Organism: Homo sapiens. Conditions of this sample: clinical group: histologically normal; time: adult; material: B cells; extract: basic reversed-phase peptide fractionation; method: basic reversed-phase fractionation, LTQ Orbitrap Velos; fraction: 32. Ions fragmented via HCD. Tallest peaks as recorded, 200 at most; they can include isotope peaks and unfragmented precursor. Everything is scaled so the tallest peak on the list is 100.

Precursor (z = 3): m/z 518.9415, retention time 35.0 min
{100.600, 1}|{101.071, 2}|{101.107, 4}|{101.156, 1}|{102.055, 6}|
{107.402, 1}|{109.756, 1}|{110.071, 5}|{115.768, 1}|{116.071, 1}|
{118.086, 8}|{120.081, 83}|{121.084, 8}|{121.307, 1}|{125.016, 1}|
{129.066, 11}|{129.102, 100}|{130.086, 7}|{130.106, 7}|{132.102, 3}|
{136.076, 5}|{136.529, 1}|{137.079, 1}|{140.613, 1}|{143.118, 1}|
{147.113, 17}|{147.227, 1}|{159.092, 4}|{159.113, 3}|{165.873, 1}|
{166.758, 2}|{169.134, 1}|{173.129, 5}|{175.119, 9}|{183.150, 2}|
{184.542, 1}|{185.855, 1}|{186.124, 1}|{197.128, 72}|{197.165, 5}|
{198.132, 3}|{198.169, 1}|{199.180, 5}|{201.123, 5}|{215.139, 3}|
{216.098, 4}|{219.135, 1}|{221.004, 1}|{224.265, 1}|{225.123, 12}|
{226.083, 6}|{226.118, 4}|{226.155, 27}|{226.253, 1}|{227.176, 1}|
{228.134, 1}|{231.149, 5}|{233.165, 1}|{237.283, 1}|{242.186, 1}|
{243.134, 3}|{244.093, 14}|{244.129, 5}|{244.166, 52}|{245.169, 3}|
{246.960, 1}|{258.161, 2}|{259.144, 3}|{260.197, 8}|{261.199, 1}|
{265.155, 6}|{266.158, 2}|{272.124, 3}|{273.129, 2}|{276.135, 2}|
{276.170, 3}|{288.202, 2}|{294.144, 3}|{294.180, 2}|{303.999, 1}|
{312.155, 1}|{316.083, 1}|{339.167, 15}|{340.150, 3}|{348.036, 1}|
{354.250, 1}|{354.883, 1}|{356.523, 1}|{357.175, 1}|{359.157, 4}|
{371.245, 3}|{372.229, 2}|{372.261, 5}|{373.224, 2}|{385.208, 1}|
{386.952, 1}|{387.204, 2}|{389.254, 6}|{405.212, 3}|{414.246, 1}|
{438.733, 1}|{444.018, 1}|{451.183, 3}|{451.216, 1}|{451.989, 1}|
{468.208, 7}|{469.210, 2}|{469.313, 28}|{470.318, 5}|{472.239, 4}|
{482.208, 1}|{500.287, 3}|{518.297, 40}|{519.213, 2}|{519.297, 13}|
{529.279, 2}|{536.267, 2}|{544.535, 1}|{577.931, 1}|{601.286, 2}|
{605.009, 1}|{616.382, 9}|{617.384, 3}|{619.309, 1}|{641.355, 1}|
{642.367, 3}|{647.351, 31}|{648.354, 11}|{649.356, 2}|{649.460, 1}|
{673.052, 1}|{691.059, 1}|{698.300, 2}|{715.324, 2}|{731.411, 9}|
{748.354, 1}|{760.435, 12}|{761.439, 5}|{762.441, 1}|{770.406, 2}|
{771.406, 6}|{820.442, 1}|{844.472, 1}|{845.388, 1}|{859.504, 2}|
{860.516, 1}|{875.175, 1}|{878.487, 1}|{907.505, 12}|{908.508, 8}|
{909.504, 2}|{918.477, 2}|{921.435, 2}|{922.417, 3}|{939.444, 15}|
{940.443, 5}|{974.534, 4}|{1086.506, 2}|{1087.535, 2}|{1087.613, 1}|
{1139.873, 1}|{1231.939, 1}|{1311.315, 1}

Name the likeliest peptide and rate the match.
  [-17.0265]-QINELDKDFPKPK	confident, 99%

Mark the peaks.
y1	147.113
y2	244.166
y3	372.261
y4	469.313
y5	616.382
y6	731.411
y7	859.504
y8	974.534
y9	1087.613
b2	225.123
b3	339.167
b4	468.208
b8	939.444
b9	1086.506
y1-H2O	129.102
y1-NH3	130.086
y2-H2O	226.155
y3-H2O	354.250
b4-NH3	451.183
b8-H2O	921.435
b8-NH3	922.417
a2	197.128
internal EL-CO	215.139
internal NE-CO	216.098
internal NE-H2O	226.083
internal IN	228.134
internal EL	243.134
internal NE	244.093
internal DK	244.129
internal INE	357.175
internal DKD	359.157
internal FPK	373.224
internal LDKD	472.239
imm Q	101.071
imm K	101.107
imm E	102.055
imm F	120.081
imm F M+1	121.084
y1-H2O M+1	130.106
a2 M+1	198.132
y2 M+1	245.169
b4 M+1	469.210
y4 M+1	470.318
y5 M+1	617.384
b8 M+1	940.443

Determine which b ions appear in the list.
b2, b3, b4, b8 and b9.

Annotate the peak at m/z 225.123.
It is b2 at m/z 225.123: the first 2 residues (QI), charge 1+.

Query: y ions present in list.
y1, y2, y3, y4, y5, y6, y7, y8 and y9.

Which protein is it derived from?
CD2-associated protein (CD2AP, Q9Y5K6), residues 327 to 339.